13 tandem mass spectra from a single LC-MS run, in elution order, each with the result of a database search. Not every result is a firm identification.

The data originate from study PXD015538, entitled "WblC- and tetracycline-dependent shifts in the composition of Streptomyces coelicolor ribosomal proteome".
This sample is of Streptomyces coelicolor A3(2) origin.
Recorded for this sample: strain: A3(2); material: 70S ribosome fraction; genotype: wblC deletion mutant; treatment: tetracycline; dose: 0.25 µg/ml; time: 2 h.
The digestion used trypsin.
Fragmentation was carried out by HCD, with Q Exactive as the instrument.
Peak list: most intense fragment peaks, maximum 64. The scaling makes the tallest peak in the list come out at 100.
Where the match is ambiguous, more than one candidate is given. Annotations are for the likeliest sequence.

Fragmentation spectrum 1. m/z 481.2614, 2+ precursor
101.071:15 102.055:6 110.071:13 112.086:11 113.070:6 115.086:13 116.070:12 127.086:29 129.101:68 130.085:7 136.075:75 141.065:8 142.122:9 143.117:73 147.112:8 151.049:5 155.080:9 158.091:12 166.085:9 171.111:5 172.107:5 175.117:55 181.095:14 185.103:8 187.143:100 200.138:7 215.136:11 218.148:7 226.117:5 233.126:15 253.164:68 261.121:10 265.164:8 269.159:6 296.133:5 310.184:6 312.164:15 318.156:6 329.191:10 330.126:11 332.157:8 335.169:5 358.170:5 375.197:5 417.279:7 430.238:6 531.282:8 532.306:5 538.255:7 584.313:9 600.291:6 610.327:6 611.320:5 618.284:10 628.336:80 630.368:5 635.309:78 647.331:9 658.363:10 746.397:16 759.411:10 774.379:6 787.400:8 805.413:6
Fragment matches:
175.117  y1 +R
375.197  y3 +AE
538.255  y4 +Y
635.309  y5 +P
318.156  y5++
171.111  b1 +[Carbamidomethyl]-L
658.363  b5
787.400  b6 +E
158.091  y1-NH3
358.170  y3-NH3
261.121  y4-NH3++
618.284  y5-NH3
774.379  y6-NH3
310.184  b2-NH3
143.117  a1
630.368  a5
759.411  a6
332.157  int. PYA
102.055  immonium E
112.086  immonium R-NH3
136.075  immonium Y
Candidate peptides:
- [Carbamidomethyl]-LRPYAER: very likely
Calculated monoisotopic mass: 960.5141 Da
Explained intensity: 38%
Measured neutral mass: 960.508 Da

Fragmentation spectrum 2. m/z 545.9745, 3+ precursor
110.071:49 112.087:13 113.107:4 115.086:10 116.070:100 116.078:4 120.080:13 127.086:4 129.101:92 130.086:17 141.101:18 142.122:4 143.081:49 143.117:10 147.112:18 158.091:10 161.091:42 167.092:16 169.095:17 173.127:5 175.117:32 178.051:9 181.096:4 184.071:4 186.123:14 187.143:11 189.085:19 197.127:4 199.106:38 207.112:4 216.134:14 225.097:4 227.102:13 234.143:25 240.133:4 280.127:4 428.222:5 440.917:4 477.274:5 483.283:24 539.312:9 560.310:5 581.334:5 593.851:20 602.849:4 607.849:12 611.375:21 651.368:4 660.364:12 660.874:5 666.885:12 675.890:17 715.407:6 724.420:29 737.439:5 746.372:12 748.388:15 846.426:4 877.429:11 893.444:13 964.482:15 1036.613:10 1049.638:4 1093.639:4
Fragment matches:
147.112  y1 +K
234.143  y2 +S
581.334  y5 +PLH
737.439  y6 +R
1036.613  y9 +SLV
611.375  y10++ +K[Carbamidomethyl]
675.890  y11++ +E
724.420  y12++ +P
483.283  y12+++
189.085  b2 +ST
129.101  y1-H2O
130.086  y1-NH3
216.134  y2-H2O
602.849  y10-NH3++
666.885  y11-H2O++
715.407  y12-H2O++
161.091  a2
110.071  immonium H
112.087  immonium R-NH3
Candidate peptides:
- STPEK[Carbamidomethyl]SLVRPLHSK: toss-up
- STPEKSLVRPLH[Carbamidomethyl]SK: long shot
Too few site-determining ions to place the modification firmly.
Measured neutral mass: 1634.902 Da

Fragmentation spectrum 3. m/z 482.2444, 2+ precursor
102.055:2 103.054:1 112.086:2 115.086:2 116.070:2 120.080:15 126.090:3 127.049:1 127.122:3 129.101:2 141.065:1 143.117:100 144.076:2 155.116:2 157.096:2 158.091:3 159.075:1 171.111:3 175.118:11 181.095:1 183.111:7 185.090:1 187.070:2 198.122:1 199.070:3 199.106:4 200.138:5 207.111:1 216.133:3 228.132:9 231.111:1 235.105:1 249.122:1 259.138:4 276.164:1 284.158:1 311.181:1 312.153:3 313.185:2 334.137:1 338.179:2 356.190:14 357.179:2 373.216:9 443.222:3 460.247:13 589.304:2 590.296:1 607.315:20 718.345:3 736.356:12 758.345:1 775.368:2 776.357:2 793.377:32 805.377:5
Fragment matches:
175.118  y1 +R
276.164  y2 +T
373.216  y3 +P
460.247  y4 +S
607.315  y5 +F
736.356  y6 +E
793.377  y7 +G
171.111  b1 +[Carbamidomethyl]-L
228.132  b2 +G
158.091  y1-NH3
259.138  y2-NH3
356.190  y3-NH3
443.222  y4-NH3
589.304  y5-H2O
718.345  y6-H2O
775.368  y7-H2O
776.357  y7-NH3
143.117  a1
200.138  a2
157.096  int. SP-CO
159.075  int. GE-CO
181.095  int. PT-H2O
185.090  int. SP
187.070  int. GE
199.106  int. PT
207.111  int. FS-CO
235.105  int. FS
334.137  int. GEF
102.055  immonium E
112.086  immonium R-NH3
120.080  immonium F
Candidate peptides:
- [Carbamidomethyl]-LGEFSPTR: very likely
Calculated monoisotopic mass: 962.4821 Da
Explained intensity: 84%
Measured neutral mass: 962.474 Da

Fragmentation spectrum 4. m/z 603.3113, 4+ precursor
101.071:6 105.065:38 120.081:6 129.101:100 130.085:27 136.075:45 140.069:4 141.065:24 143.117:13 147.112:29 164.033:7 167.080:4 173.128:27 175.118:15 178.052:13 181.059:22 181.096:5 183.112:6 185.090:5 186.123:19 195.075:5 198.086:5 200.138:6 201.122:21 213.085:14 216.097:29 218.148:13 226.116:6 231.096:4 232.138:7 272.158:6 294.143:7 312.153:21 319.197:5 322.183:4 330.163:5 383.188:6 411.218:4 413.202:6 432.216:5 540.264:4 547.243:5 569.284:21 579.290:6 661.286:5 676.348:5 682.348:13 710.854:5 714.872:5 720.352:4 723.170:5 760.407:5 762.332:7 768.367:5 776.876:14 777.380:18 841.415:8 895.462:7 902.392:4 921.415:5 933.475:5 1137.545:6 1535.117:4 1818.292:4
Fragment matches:
147.112  y1 +K
218.148  y2 +A
319.197  y3 +T
1137.545  y10
569.284  y10++
676.348  y12++ +TL
776.876  y14++ +NS
216.097  b2 +SQ
129.101  y1-H2O
130.085  y1-NH3
200.138  y2-H2O
201.122  y2-NH3
710.854  y13-H2O++
768.367  y14-NH3++
198.086  b2-H2O
272.158  int. TVA
312.153  int. ETV-H2O
330.163  int. ETV
101.071  immonium Q
136.075  immonium Y
777.380  y14++ isotope
Candidate peptides:
- SQETVALKNSTLPTRDDAYTAK via the M+1 peak: likely
- SQETVALKN[Deamidated]STLPTRDDAYTAK: long shot
A deamidated peptide is hard to tell from a heavier isotope of the unmodified one.
Measured neutral mass: 2409.216 Da (M+1 peak)

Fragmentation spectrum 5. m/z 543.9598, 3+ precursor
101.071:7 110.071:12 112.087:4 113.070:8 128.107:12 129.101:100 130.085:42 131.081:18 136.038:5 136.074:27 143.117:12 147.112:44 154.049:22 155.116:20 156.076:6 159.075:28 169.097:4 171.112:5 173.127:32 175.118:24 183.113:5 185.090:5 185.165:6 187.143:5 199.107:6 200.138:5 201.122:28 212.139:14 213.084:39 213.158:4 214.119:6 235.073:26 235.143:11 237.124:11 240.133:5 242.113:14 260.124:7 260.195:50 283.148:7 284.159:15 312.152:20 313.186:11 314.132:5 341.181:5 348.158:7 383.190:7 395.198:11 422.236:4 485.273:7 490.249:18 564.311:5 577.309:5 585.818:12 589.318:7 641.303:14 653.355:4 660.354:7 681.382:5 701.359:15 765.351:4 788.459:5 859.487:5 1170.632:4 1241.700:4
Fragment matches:
147.112  y1 +K
260.195  y2 +I
490.249  y4 +N[Deamidated]D
589.318  y5 +V
660.354  y6 +A
788.459  y7 +K
859.487  y8 +A
1170.632  y11 +PDV
585.818  y11++
159.075  b2 +TG
260.124  b3 +T
129.101  y1-H2O
130.085  y1-NH3
577.309  y11-NH3++
242.113  b3-H2O
341.181  b4-H2O
131.081  a2
312.152  int. PDV
314.132  int. TPD
383.190  int. PDVA
Candidate peptides:
- TGTVTPDVAKAVN[Deamidated]DIK: very likely
Calculated monoisotopic mass: 1628.8621 Da
Explained intensity: 45%
Measured neutral mass: 1628.858 Da

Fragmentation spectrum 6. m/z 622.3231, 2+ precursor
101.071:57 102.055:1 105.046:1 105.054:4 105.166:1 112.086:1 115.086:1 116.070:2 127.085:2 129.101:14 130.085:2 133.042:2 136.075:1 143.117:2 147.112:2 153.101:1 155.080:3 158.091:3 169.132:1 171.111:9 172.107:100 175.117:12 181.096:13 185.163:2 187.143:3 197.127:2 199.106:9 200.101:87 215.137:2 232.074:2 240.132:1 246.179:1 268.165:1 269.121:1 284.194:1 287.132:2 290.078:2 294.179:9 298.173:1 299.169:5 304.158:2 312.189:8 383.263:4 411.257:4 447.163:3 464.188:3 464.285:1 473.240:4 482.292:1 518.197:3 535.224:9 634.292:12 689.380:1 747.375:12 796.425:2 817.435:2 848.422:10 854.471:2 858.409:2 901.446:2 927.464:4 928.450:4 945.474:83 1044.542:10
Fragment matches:
175.117  y1 +R
304.158  y2 +E
464.188  y3 +C[Carbamidomethyl]
535.224  y4 +A
634.292  y5 +V
747.375  y6 +L
848.422  y7 +T
945.474  y8 +P
473.240  y8++
1044.542  y9 +V
200.101  b2 +[Carbamidomethyl]-AA
299.169  b3 +V
158.091  y1-NH3
287.132  y2-NH3
447.163  y3-NH3
518.197  y4-NH3
927.464  y8-H2O
928.450  y8-NH3
101.071  a1
172.107  a2
143.117  int. AV-CO
169.132  int. VP-CO
171.111  int. AV
181.096  int. PT-H2O
187.143  int. TL-CO
197.127  int. VP
199.106  int. PT
215.137  int. TL
232.074  int. AC[Carbamidomethyl]
268.165  int. AVP
284.194  int. LVA
290.078  int. C[Carbamidomethyl]E
294.179  int. PTL-H2O
298.173  int. VPT
312.189  int. PTL
411.257  int. VPTL
482.292  int. PTLVA
102.055  immonium E
112.086  immonium R-NH3
133.042  immonium C(cam)
Candidate peptides:
- [Carbamidomethyl]-AAVPTLVAC[Carbamidomethyl]ER: likely
Measured neutral mass: 1242.632 Da

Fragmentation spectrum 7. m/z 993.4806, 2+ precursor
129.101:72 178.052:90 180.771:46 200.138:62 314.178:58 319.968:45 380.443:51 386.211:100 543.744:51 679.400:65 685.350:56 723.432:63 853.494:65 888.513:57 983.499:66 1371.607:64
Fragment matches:
386.211  b4
685.350  b7 +LDA
Candidate peptides:
- TRAGLDAEELEDLGEPGGR via the M+1 peak: long shot
Measured neutral mass: 1984.947 Da (M+1 peak)

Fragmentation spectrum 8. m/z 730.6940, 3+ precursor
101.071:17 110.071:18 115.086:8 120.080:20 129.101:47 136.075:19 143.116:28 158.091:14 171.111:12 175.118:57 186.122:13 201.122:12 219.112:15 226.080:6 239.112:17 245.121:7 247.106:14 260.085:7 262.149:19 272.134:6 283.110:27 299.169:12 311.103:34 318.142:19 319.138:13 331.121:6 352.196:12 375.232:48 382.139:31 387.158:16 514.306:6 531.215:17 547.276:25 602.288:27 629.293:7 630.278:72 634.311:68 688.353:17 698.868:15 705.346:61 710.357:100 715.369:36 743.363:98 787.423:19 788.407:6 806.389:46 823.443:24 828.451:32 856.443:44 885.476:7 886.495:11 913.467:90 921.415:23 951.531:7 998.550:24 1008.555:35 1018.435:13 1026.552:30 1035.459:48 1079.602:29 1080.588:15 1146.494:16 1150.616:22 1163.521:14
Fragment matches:
175.118  y1 +R
262.149  y2 +S
375.232  y3 +I
547.276  y5 +GD
634.311  y6 +S
705.346  y7 +A
806.389  y8 +T
921.415  y9 +D
1035.459  y10 +N
1163.521  y11 +Q
272.134  b2 +RD
387.158  b3 +D
531.215  b5 +GS
630.278  b6 +V
743.363  b7 +L
856.443  b8 +L
913.467  b9 +G
1026.552  b10 +L
158.091  y1-NH3
245.121  y2-NH3
1018.435  y10-NH3
1146.494  y11-NH3
602.288  a6
715.369  a7
828.451  a8
885.476  a9
998.550  a10
143.116  int. LG-CO
171.111  int. LG
201.122  int. IS
260.085  int. DGS
299.169  int. GLQ
331.121  int. NDT
101.071  immonium Q
Candidate peptides:
- RDDGSVLLGLQNDTASGDISR via the M+1 peak: near certain
Calculated monoisotopic mass: 2188.0720 Da
Explained intensity: 63%
Measured neutral mass: 2189.060 Da (M+1 peak)

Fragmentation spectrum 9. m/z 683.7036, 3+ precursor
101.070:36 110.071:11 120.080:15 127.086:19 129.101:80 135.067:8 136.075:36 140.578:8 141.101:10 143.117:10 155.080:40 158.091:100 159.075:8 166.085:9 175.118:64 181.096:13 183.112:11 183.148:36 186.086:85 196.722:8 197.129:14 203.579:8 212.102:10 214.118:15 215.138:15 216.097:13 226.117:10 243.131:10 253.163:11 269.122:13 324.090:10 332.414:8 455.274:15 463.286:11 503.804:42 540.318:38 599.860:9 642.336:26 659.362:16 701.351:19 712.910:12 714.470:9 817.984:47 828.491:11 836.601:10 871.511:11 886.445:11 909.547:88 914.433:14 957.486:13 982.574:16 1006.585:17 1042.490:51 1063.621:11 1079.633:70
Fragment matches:
175.118  y1 +R
909.547  y9
455.274  y9++
1006.585  y10 +P
503.804  y10++
1063.621  y11 +G
642.336  b5
914.433  b8 +GSQ
1042.490  b10 +AG
158.091  y1-NH3
253.163  b2-NH3
127.086  b2-NH3++
886.445  a8
226.117  int. AGP
101.070  immonium Q
Candidate peptides:
- IRAWDGSQAGPPGAPTLVVR via the M+1 peak: very likely
Calculated monoisotopic mass: 2047.0963 Da
Explained intensity: 39%
Measured neutral mass: 2048.089 Da (M+1 peak)

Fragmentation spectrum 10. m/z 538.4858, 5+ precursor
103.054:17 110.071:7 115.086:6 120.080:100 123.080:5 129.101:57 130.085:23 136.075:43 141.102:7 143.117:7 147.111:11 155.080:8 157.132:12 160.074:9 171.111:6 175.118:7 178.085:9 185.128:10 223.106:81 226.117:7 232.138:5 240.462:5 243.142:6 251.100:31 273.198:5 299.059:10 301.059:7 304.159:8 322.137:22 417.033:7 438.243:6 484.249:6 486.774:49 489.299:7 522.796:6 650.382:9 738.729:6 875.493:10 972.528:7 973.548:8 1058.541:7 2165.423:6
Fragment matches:
147.111  y1 +K
489.299  y4 +TQI
875.493  y8
438.243  y8++
486.774  y9++ +P
251.100  b2 +SY
322.137  b3 +A
129.101  y1-H2O
130.085  y1-NH3
223.106  a2
143.117  int. VA-CO
155.080  int. PG
157.132  int. AL-CO
171.111  int. VA
185.128  int. AL
226.117  int. APG
243.142  int. NK
484.249  int. PGSNK
120.080  immonium F
136.075  immonium Y
Candidate peptides:
- SYALLDENKYTFVVAPGSNKTQIK via the M+2 peak: very likely
Calculated monoisotopic mass: 2685.4014 Da
Explained intensity: 76%
Measured neutral mass: 2687.393 Da (M+2 peak)

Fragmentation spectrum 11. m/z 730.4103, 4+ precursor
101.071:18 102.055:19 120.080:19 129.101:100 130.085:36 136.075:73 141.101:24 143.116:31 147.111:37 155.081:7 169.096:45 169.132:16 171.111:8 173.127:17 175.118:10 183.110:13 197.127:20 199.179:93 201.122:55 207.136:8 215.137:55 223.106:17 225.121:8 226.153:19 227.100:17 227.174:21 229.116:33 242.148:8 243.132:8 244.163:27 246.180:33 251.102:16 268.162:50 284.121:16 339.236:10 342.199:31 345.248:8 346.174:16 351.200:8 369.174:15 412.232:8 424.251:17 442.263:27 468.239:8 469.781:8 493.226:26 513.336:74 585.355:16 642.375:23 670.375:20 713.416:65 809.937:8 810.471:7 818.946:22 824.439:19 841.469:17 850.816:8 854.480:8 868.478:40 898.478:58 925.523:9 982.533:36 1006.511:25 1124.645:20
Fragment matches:
147.111  y1 +K
246.180  y2 +V
345.248  y3 +V
173.127  y3++
513.336  y5 +PA
642.375  y6 +E
713.416  y7 +A
841.469  y8 +Q
201.122  b2 +LS
493.226  b4 +YE
818.946  b14++
868.478  b15++ +V
982.533  b17++ +ID
129.101  y1-H2O
130.085  y1-NH3
824.439  y8-NH3
412.232  y8-H2O++
183.110  b2-H2O
346.174  b3-H2O
809.937  b14-H2O++
268.162  int. PAV
284.121  int. PEG
342.199  int. IDL
369.174  int. AEPA
101.071  immonium Q
102.055  immonium E
136.075  immonium Y
Candidate peptides:
- LSYEIKKKPEGIYSVIDLQAEPAVVK via the M+1 peak: very likely
Calculated monoisotopic mass: 2916.6212 Da
Explained intensity: 53%
Measured neutral mass: 2917.612 Da (M+1 peak)

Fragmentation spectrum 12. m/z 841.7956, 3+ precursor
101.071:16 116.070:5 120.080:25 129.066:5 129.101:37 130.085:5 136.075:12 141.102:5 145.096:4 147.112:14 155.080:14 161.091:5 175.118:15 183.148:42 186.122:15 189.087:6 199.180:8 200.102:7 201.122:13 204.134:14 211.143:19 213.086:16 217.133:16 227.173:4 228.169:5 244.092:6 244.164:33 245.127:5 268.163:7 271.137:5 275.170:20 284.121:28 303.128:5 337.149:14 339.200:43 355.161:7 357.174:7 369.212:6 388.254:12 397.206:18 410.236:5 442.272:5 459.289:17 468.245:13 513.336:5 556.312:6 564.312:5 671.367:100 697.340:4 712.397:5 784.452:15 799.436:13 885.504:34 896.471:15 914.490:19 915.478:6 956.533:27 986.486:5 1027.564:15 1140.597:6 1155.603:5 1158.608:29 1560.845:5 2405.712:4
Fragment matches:
147.112  y1 +K
204.134  y2 +G
275.170  y3 +A
388.254  y4 +L
459.289  y5 +A
671.367  y7 +PD
784.452  y8 +I
885.504  y9 +T
956.533  y10 +A
1027.564  y11 +A
556.312  b5
712.397  b7 +GV
914.490  b9 +TT
1158.608  b11 +PF
129.101  y1-H2O
130.085  y1-NH3
186.122  y2-H2O
896.471  b9-H2O
1140.597  b11-H2O
129.066  int. AG
183.148  int. PI-CO
200.102  int. AQ
201.122  int. VT
211.143  int. PI
213.086  int. PD
217.133  int. PF-CO
244.092  int. QN[Deamidated]
245.127  int. PF
271.137  int. QAA
284.121  int. PDA
339.200  int. PIQ
397.206  int. IPDA
410.236  int. PIQA
468.245  int. PDALA
101.071  immonium Q
120.080  immonium F
Candidate peptides:
- KLAQN[Deamidated]GVTTPFPIQAATIPDALAGK: likely
- KLAQ[Deamidated]NGVTTPFPIQAATIPDALAGK: long shot
Too few site-determining ions to place the modification firmly.
Measured neutral mass: 2522.365 Da

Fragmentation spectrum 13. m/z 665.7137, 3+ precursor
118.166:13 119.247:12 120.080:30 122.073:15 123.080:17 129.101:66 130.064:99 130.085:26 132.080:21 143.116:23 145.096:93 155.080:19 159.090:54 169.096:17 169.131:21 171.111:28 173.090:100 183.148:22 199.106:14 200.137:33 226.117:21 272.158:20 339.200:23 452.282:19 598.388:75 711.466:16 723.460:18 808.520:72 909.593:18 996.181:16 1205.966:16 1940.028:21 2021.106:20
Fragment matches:
598.388  y6
711.466  y7 +I
808.520  y8 +P
173.090  b2 +TA
272.158  b3 +V
129.101  y1-H2O
130.085  y1-NH3
155.080  b2-H2O
145.096  a2
143.116  int. AV-CO
169.096  int. PA
171.111  int. AV
199.106  int. PT
226.117  int. GPA
339.200  int. IGPA
159.090  immonium W
Candidate peptides:
- TAVATLSPTGWTPIGPALLK via the M+1 peak: very likely
Calculated monoisotopic mass: 1993.1248 Da
Explained intensity: 62%
Measured neutral mass: 1994.119 Da (M+1 peak)